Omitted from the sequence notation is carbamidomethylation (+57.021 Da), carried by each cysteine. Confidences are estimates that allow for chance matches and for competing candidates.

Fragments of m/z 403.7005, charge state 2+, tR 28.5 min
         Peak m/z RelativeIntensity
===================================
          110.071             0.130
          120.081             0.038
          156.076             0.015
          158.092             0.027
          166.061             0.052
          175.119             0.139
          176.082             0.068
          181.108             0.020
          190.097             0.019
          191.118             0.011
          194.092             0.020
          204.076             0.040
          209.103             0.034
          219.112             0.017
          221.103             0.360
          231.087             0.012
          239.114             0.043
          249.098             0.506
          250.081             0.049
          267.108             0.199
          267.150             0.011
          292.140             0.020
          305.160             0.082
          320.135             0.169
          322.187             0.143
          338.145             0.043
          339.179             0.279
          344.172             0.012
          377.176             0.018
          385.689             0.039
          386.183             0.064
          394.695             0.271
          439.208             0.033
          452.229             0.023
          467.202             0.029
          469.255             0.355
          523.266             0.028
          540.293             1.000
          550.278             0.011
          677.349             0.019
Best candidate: EHAFFR
Conf.: 99%
Next best: none in contention
Modified residues: none; Chemical formula: C38H51N11O9; Calculated monoisotopic mass: 805.3871 Da; Cleavages seen: 5 of 5; Precursor neutral mass: 805.386 Da
What each peak is: 175.12: y(1) | 322.19: y(2) | 469.26: y(3) | 540.29: y(4) | 677.35: y(5) | 339.18: y(5)++ | 267.11: b(2) | 338.15: b(3) | 158.09: y(1)-NH3 | 305.16: y(2)-NH3 | 452.23: y(3)-NH3 | 523.27: y(4)-NH3 | 249.10: b(2)-H2O | 320.14: b(3)-H2O | 467.20: b(4)-H2O | 239.11: a(2) | 394.70: parent-H2O++ | 181.11: HA-CO internal | 191.12: AF-CO internal | 209.10: HA internal | 219.11: AF internal | 110.07: H immonium | 120.08: F immonium

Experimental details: The sample comes from Homo sapiens. Proteolysis was carried out with trypsin. Fragmentation type: HCD.